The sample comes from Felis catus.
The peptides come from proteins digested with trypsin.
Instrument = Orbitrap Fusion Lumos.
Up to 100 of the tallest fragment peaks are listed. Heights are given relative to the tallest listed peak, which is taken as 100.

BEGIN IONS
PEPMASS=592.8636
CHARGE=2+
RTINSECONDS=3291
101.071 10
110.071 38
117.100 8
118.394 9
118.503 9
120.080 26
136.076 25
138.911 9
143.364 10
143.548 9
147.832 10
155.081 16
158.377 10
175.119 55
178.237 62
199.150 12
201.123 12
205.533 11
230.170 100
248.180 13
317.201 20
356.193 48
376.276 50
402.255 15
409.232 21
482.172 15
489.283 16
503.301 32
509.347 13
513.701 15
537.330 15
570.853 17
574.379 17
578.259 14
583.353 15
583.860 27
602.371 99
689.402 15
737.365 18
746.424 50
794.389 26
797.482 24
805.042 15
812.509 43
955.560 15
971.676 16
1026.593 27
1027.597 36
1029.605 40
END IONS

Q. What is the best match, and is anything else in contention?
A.
1. (+229.16)-SATLPLPTR (99%)

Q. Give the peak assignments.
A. {"y1": 175.119, "cleaved tag": 230.170, "b1": 317.201, "y3-NH3": 356.193, "b3": 489.283, "y5": 583.353, "prec-H2O²⁺": 583.860, "b4": 602.371, "y7": 797.482, "b6": 812.509}

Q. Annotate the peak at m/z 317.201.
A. You are looking at b1 at m/z 317.201, which corresponds to the first residue (S), charge 1+.